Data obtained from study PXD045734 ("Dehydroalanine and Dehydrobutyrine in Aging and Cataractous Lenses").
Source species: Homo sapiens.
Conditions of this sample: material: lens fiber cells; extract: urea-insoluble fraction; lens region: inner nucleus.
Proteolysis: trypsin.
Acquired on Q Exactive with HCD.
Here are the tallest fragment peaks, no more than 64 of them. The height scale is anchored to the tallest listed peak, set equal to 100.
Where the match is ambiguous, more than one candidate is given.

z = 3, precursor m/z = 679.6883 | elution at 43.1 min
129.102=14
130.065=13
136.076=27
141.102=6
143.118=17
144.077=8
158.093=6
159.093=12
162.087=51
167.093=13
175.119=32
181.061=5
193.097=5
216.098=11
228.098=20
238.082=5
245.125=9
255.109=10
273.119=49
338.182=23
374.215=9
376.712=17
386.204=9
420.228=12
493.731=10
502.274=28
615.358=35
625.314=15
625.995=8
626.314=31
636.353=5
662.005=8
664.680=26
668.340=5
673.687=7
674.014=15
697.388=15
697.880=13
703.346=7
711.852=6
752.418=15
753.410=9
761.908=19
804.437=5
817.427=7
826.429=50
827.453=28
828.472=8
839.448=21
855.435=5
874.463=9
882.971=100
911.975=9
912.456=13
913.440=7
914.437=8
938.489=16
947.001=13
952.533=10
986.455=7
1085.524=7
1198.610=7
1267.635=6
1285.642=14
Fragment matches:
175.119 → y1
374.215 → y3
502.274 → y4
615.358 → y5
752.418 → y6
376.712 → y6++
839.448 → y7
420.228 → y7++
952.533 → y8
697.388 → y12++
761.908 → y13++
826.429 → y14++
882.971 → y15++
947.001 → y16++
273.119 → b2
386.204 → b3
986.455 → b8
493.731 → b8++
1085.524 → b9
1198.610 → b10
1285.642 → b11
711.852 → b12++
158.093 → y1-NH3
817.427 → y14-H2O++
874.463 → y15-NH3++
938.489 → y16-NH3++
255.109 → b2-H2O
1267.635 → b11-H2O
703.346 → b12-NH3++
245.125 → a2
673.687 → precursor-H2O+++
674.014 → precursor-NH3+++
338.182 → internal-LSH
Suggested sequence: [+57.0215]-SQLEEGREVLSHLQAQR (medium)
Measured neutral mass: 2036.043 Da